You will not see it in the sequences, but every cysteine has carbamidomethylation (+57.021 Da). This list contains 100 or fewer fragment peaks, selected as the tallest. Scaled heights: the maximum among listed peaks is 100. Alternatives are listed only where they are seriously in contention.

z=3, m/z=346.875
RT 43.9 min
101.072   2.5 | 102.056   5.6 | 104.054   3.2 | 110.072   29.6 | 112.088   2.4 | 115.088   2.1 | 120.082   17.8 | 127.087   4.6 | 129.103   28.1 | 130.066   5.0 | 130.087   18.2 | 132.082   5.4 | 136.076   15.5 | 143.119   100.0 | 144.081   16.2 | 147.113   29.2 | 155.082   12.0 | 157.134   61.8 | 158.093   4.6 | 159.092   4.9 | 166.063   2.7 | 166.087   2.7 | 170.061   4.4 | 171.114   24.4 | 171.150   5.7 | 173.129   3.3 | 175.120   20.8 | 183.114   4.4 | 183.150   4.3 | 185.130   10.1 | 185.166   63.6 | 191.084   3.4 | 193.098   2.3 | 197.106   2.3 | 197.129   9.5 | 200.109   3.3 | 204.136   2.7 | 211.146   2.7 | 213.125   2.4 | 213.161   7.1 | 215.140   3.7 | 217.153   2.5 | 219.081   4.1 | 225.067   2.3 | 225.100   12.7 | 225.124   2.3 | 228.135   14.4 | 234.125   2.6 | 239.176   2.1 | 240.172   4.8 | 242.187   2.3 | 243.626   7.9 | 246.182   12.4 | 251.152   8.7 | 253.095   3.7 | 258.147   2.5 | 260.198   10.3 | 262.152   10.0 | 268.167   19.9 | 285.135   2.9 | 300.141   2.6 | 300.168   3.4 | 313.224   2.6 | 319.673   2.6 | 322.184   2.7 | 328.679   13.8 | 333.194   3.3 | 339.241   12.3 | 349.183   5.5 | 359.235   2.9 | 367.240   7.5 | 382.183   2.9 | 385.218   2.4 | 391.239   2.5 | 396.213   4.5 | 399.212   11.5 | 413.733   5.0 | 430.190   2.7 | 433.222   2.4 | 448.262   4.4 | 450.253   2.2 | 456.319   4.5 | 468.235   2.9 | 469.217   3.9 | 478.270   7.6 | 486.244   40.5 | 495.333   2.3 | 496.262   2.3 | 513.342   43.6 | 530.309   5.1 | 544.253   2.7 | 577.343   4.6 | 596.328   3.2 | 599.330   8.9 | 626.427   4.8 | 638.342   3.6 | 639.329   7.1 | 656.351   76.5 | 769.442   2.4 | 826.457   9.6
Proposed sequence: VIGIGLSHSR
Est. probability: 0.99
Other candidates: none in contention
Theoretical neutral mass: 1037.5982 Da | Explained intensity: 36% | From protein: Acetyl-CoA carboxylase (ACC1, A0A1D8PRR7) | Location: 1002-1011 | Measured neutral mass: 1037.603 Da | Residues the ladder does not order: V1-I2
Assignments: 110.072 Imm-H, 112.088 Imm-R-NH3, 158.093 y1-NH3, 175.120 y1, 185.166 a2, 200.109 y3++, 213.161 b2, 228.135 GIG internal, 242.187 a3, 243.626 y4++, 258.147 GLS internal, 262.152 y2, 300.168 y5++, 319.673 y6-H2O++, 328.679 y6++, 382.183 y3-NH3, 385.218 y7++, 399.212 y3, 413.733 y8++, 468.235 y4-H2O, 469.217 y4-NH3, 486.244 y4, 599.330 y5, 638.342 y6-H2O, 639.329 y6-NH3, 656.351 y6, 769.442 y7, 826.457 y8

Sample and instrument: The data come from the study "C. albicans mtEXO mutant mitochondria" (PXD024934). Organism: Candida albicans. Recorded for this sample: material: isolated mitochondria; extract: FASP trypsin digest. The proteins underwent trypsin digestion. Peptides were fragmented with HCD and the spectra were recorded on LTQ Orbitrap Elite.